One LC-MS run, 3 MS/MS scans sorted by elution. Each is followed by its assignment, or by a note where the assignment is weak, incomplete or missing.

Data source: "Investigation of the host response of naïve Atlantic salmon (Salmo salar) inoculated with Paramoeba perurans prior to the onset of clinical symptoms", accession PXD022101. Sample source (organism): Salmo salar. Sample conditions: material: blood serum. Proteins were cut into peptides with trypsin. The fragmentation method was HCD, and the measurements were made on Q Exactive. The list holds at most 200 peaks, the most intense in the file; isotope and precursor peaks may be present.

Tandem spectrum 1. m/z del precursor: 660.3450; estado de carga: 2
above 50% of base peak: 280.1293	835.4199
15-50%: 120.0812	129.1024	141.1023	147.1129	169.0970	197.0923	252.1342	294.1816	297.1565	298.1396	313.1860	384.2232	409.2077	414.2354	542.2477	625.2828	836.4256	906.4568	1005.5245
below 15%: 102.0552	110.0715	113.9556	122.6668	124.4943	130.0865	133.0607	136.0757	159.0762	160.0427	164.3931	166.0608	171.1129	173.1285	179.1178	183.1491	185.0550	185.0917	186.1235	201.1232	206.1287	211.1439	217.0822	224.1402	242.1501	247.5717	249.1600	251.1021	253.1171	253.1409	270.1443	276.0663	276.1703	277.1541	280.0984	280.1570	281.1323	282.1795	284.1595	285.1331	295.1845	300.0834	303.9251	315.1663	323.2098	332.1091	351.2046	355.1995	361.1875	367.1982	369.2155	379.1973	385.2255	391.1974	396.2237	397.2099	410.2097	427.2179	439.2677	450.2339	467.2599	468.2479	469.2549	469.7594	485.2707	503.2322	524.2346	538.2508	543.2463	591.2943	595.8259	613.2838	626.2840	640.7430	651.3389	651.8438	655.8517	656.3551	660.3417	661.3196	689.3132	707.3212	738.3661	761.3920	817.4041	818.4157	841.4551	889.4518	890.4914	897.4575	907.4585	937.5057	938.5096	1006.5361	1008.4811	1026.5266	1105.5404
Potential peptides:
1. EK[Carbamidomethyl]VAPLSEDFK - leaning
Peaks accounted for: 147.1129: y1, 294.1816: y2, 409.2077: y3, 538.2508: y4, 625.2828: y5, 738.3661: y6, 835.4199: y7, 906.4568: y8, 1005.5245: y9, 595.8259: y10²⁺, 315.1663: b2, 414.2354: b3, 485.2707: b4, 129.1024: y1-H2O, 130.0865: y1-NH3, 276.1703: y2-H2O, 277.1541: y2-NH3, 391.1974: y3-H2O, 817.4041: y7-H2O, 297.1565: b2-H2O, 298.1396: b2-NH3, 396.2237: b3-H2O, 397.2099: b3-NH3, 467.2599: b4-H2O, 468.2479: b4-NH3, 102.0552: a1, 651.3389: prec-H2O²⁺, 660.3417: prec²⁺, 141.1023: internal-AP-CO, 169.0970: internal-AP, 171.1129: internal-VA, 173.1285: internal-LS-CO, 183.1491: internal-PL-CO, 201.1232: internal-LS, 211.1439: internal-PL, 217.0822: internal-SE, 282.1795: internal-APL, 332.1091: internal-SED, 369.2155: internal-APLS, 427.2179: internal-PLSE, 542.2477: internal-PLSED, 689.3132: internal-PLSEDF, 120.0812: immonium F, 295.1845: y2 isotope, 410.2097: y3 isotope, 469.2549: b4-NH3 isotope, 543.2463: internal-PLSED isotope, 626.2840: y5 isotope, 651.8438: prec-H2O²⁺ isotope, 836.4256: y7 isotope, 907.4585: y8 isotope, 1006.5361: y9 isotope

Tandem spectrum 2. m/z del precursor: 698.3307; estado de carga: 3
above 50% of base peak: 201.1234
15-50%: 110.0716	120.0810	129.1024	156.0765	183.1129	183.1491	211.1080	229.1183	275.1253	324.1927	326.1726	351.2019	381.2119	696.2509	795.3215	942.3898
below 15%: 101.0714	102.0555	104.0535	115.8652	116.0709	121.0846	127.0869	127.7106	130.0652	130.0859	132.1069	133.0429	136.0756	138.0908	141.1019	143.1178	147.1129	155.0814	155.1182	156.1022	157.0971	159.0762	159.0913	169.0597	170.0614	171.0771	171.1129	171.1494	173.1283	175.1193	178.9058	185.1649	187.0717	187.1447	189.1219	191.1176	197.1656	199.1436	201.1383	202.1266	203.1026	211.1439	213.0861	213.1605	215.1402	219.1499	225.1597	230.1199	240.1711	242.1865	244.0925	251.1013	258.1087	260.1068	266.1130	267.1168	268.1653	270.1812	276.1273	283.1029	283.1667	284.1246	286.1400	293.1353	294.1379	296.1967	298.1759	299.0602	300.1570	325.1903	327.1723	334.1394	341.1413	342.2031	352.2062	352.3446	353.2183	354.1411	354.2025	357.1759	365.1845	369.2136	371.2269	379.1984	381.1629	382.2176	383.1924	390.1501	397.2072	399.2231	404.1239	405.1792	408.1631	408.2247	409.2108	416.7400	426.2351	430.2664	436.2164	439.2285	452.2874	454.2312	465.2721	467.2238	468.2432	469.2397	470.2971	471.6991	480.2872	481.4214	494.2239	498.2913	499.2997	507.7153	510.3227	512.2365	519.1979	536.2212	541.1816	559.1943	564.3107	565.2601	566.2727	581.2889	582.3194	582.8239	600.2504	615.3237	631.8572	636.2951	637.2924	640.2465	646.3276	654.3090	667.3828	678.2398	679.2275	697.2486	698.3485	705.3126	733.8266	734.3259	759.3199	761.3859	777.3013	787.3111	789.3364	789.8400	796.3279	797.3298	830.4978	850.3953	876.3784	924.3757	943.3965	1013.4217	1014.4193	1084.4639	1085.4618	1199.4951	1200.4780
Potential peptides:
1. EVLGVEGPIDAAFVC[Carbamidomethyl]QDHH - confident
Chemical formula: C91H137N25O30S
Precursor mass error: +0.9 ppm
Specificity: one end was not made by the enzyme
Peaks accounted for: 156.0765: y1, 293.1353: y2, 408.1631: y3, 536.2212: y4, 696.2509: y5, 795.3215: y6, 942.3898: y7, 471.6991: y7²⁺, 1013.4217: y8, 1084.4639: y9, 1199.4951: y10, 600.2504: y10²⁺, 705.3126: y12²⁺, 733.8266: y13²⁺, 229.1183: b2, 342.2031: b3, 399.2231: b4, 498.2913: b5, 275.1253: y2-H2O, 390.1501: y3-H2O, 519.1979: y4-NH3, 678.2398: y5-H2O, 679.2275: y5-NH3, 777.3013: y6-H2O, 924.3757: y7-H2O, 789.3364: y14-H2O²⁺, 789.8400: y14-NH3²⁺, 211.1080: b2-H2O, 324.1927: b3-H2O, 381.2119: b4-H2O, 480.2872: b5-H2O, 102.0555: a1, 201.1234: a2, 371.2269: a4, 470.2971: a5, 127.0869: internal-GP-CO, 129.1024: internal-GV-CO, 143.1178: internal-LG-CO, 155.0814: internal-GP, 157.0971: internal-GV, 159.0762: internal-EG-CO, 169.0597: internal-EG-H2O, 171.1129: internal-LG, 183.1491: internal-PI-CO, 185.1649: internal-VL-CO, 187.0717: internal-EG, 211.1439: internal-PI, 213.1605: internal-VL, 244.0925: internal-QD, 258.1087: internal-DAA, 260.1068: internal-VC[Carbamidomethyl], 266.1130: internal-EGP-H2O, 268.1653: internal-GPI, 270.1812: internal-VLG, 284.1246: internal-EGP, 286.1400: internal-GVE, 300.1570: internal-IDA, 326.1726: internal-PID, 383.1924: internal-VEGP, 397.2072: internal-EGPI, 404.1239: internal-C[Carbamidomethyl]QD, 405.1792: internal-DAAF, 468.2432: internal-PIDAA, 541.1816: internal-C[Carbamidomethyl]QDH, 101.0714: immonium Q, 110.0716: immonium H, 120.0810: immonium F, 133.0429: immonium C(cam), 121.0846: immonium F isotope, 202.1266: a2 isotope, 230.1199: b2 isotope, 267.1168: internal-EGP-H2O isotope, 276.1273: y2-H2O isotope, 294.1379: y2 isotope, 382.2176: b4-H2O isotope, 697.2486: y5 isotope, 734.3259: y13²⁺ isotope, 796.3279: y6 isotope, 797.3298: y6 2nd isotope, 943.3965: y7 isotope, 1014.4193: y8 isotope, 1085.4618: y9 isotope

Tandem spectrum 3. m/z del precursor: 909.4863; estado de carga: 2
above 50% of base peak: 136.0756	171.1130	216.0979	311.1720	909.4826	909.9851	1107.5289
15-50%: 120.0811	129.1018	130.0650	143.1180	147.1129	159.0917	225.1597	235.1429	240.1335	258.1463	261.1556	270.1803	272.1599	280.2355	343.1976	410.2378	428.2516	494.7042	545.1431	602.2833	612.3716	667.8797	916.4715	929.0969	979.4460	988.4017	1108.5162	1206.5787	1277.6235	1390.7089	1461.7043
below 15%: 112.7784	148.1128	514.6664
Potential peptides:
1. GIVSALAVPLLEEENNK, carrying a sodium ion in place of a proton (+21.982 Da) at an undetermined site - fairly confident
Peaks accounted for: 147.1129: y1, 261.1556: y2, 1107.5289: y9, 1277.6235: y11, 1390.7089: y12, 171.1130: b2, 270.1803: b3, 428.2516: b5, 612.3716: b7, 129.1018: y1-H2O, 410.2378: b5-H2O, 143.1180: a2, 909.4826: prec²⁺, 240.1335: internal-VSA-H2O, 258.1463: internal-VSA, 272.1599: internal-SAL, 343.1976: internal-SALA, 909.9851: prec²⁺ isotope